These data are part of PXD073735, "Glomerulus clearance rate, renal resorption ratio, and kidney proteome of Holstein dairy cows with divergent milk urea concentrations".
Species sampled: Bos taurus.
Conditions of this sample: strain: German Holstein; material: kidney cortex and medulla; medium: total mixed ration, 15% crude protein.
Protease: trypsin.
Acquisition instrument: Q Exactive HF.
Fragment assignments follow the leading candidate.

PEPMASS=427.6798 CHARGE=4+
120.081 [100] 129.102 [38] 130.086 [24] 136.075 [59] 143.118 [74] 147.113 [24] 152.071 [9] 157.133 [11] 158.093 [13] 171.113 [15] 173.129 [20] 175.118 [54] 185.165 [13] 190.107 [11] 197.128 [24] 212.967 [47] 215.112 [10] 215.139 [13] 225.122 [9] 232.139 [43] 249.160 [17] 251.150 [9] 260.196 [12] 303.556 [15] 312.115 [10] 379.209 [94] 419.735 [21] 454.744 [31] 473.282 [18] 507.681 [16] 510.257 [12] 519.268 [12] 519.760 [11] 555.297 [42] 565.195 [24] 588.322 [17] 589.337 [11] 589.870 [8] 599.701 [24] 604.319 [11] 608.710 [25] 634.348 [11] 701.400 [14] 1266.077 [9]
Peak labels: 175.118 y1+ | 232.139 y2+ | 379.209 y3+ | 190.107 y3++ | 507.681 b7++ | 565.195 b8++ | 608.710 b9++ | 158.093 y1-NH3+ | 215.112 y2-NH3+ | 599.701 b9-H2O++ | 120.081 F immonium
Likeliest peptide: FDC[Propionamide]HHC[Propionamide]EDSLFGR
Match probability: 99%
Alternatives: none in contention
PTMs: propionamide on C3 and propionamide on C6
Theoretical neutral mass: 1706.6930 Da
Mass error: -1.7 ppm
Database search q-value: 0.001
Source protein: Four and a half LIM domains protein 2 (FHL2, Q2KI95)
Protein positions: 5-17
Observed mass: 1706.690 Da
Order not fixed by the main ion series: F1-E7